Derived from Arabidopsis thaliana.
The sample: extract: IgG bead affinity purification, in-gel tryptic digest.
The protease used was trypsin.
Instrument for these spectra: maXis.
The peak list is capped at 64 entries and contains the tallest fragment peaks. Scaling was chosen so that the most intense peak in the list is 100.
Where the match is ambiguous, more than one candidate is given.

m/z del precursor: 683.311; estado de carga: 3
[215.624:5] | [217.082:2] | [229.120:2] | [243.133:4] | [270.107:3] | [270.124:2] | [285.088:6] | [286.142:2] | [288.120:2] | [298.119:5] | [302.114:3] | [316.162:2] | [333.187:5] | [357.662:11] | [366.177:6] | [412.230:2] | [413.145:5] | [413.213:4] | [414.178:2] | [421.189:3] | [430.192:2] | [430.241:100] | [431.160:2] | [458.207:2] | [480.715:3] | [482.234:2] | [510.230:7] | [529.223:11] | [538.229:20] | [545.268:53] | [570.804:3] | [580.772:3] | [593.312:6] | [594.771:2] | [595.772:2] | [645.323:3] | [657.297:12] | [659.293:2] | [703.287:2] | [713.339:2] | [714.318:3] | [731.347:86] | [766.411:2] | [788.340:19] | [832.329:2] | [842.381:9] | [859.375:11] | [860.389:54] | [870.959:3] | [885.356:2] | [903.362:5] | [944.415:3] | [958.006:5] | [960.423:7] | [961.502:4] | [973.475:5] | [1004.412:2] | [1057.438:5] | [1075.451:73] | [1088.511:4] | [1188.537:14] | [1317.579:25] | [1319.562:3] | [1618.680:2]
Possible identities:
#1 ATAEHFMATDIEWDPTGR (secure)
PTMs: none
Formula: C89H130N24O30S
Calculated mass: 2046.9105 Da
Matched intensity: 89%
Bonds covered: 11 of 17
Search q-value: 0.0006
Observed mass: 2046.911 Da
Peptide ends: one end was not made by the enzyme
Peak annotations:
ion	m/z
y3+	333.187
y4+	430.241
y4++	215.624
y5+	545.268
y6+	731.347
y6++	366.177
y7+	860.389
y8+	973.475
b5+	510.230
b6+	657.297
b7+	788.340
b8+	859.375
b8++	430.192
b9+	960.423
b9++	480.715
b10+	1075.451
b10++	538.229
b11+	1188.537
b11++	594.771
b12+	1317.579
b12++	659.293
b14+	1618.680
y3-NH3+	316.162
y4-H2O+	412.230
y4-NH3+	413.213
y6-H2O+	713.339
y6-NH3+	714.318
y6-NH3++	357.662
y7-H2O+	842.381
b8-H2O++	421.189
b10-H2O+	1057.438
b10-H2O++	529.223
a5+	482.234
int. TD	217.082
int. DI	229.120
int. IE	243.133
int. ATD-H2O	270.107
int. ATD	288.120
int. WD	302.114
int. EWD-H2O	413.145
int. EHF	414.178
int. EWD	431.160